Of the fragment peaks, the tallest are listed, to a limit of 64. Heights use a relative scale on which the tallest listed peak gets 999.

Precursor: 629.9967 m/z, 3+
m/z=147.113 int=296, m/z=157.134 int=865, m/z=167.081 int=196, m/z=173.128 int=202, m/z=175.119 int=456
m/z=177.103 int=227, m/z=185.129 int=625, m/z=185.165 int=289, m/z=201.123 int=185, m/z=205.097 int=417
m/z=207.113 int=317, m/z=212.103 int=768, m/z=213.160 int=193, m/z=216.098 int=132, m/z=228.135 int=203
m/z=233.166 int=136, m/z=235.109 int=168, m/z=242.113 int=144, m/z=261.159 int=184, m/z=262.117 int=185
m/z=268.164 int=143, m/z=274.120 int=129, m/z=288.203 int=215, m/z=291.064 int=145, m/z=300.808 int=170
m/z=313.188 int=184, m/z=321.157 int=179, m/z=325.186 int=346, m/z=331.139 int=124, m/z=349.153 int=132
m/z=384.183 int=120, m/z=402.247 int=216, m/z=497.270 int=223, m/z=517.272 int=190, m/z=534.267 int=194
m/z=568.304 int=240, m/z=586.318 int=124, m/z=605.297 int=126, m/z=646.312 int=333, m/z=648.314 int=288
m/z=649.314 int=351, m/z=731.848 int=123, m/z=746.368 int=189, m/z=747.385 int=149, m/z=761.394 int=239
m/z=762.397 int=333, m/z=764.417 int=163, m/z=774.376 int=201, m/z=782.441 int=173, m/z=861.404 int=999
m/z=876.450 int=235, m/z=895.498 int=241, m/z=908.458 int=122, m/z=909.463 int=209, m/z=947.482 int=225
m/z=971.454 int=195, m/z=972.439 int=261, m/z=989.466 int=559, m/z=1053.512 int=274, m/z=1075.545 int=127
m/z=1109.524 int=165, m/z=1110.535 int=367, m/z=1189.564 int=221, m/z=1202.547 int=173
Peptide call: ALTGTAALTVQSQEDNLR 99%
Error: -0.8 ppm | Backbone bonds with an ion: 11 of 17 | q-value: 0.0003 | Protein match: Leukotriene A-4 hydrolase (Lta4h, P30349) | Position in protein: 34-51 | Species: Rattus norvegicus | Neutral mass: 1886.968 Da
Fragment annotation:
y7: 861.404
a2: 157.134
b2: 185.129
y8: 989.466
y1: 175.119
b4-H2O: 325.186
y5: 646.312
y8-NH3: 972.439
b7-H2O: 568.304
b6-H2O: 497.270
y10: 1189.564
y3: 402.247
y2: 288.203
int VQ: 228.135
int TV-CO: 173.128
y6: 774.376
y8-H2O: 971.454
y4: 517.272
int TV: 201.123
b9-H2O: 782.441
b3-H2O: 268.164
int QS: 216.098
b7: 586.318

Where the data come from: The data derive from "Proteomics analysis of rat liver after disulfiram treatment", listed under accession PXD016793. The specimen is from Rattus norvegicus. The sample: strain: Sprague-Dawley; material: liver; treatment: none (standard diet alone); dose: 0 mg/kg body weight; medium: standard diet; time: 12 weeks. The protein sample was treated with trypsin for digestion. Instrument = Q Exactive; fragmentation = HCD.